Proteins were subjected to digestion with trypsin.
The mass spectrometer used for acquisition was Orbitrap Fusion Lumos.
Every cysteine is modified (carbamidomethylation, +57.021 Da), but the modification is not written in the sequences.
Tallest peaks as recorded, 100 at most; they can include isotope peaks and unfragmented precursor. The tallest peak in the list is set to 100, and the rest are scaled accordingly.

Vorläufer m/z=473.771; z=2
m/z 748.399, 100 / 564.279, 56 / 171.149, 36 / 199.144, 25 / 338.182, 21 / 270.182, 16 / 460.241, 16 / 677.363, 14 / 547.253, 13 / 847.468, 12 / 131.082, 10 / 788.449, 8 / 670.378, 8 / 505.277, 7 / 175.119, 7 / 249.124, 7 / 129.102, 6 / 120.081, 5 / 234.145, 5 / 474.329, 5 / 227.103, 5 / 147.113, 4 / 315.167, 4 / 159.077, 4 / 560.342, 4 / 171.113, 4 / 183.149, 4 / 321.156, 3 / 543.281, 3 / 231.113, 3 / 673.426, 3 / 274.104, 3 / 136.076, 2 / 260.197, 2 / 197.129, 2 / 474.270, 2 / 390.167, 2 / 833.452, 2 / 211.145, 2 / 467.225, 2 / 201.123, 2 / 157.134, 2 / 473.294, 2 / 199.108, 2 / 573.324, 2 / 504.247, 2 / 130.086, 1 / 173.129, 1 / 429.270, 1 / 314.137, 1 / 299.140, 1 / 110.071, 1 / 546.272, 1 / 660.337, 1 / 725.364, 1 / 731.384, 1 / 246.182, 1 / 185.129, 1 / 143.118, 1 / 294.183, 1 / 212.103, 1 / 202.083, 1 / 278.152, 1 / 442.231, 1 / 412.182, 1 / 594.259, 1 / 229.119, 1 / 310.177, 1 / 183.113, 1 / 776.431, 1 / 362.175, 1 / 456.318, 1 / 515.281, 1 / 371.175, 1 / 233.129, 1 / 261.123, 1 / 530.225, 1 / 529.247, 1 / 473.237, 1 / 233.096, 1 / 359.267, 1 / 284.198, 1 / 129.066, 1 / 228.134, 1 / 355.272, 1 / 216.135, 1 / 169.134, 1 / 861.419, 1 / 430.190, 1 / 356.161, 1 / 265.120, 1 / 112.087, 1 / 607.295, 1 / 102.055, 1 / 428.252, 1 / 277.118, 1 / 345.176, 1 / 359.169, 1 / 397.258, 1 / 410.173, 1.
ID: VVALPEYR
Estimated probability: 0.99
Modified residues: none | Calculated mass: 945.5284 Da | Explained intensity: 67% | Measured neutral mass: 945.527 Da
Peak identities: y6 748.399 | y4 564.279 | a2 171.149 | b2 199.144 | y2 338.182 | b3 270.182 | y5 677.363 | y4-17 547.253 | y7 847.468 | y1 175.119 | int(PE) 227.103 | int(VA) 171.113 | int(LP-28) 183.149 | y2-17 321.156 | immonium Y 136.076 | int(PEY) 390.167 | int(LP) 211.145 | y3 467.225 | int(AL-28) 157.134 | int(PE-28) 199.108 | y4-18 546.272 | y5-17 660.337 | int(AL) 185.129 | int(VA-28) 143.118 | int(VAL) 284.198 | immonium R-17 112.087 | immonium E 102.055